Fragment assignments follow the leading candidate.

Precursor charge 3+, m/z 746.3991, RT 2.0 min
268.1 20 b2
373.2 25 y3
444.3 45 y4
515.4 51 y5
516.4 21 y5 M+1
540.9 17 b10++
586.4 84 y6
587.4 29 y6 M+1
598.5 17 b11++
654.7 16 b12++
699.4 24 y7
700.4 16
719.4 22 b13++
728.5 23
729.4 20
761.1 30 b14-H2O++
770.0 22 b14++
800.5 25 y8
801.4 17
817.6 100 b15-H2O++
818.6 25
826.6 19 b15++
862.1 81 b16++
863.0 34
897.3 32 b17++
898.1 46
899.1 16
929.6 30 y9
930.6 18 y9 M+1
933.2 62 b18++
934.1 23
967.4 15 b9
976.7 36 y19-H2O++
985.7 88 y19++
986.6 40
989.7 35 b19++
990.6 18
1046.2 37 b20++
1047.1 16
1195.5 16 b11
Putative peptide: (+26.02)-IQPSAEGEELDLETLAAALLK
P(correct): 0.50
Neutral mass: 2236.175 Da

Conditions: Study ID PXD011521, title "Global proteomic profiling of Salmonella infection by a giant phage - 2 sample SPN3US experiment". enzyme=trypsin. Instrument used: LTQ Orbitrap Velos. The fragment scans are low resolution (about ±0.5 m/z).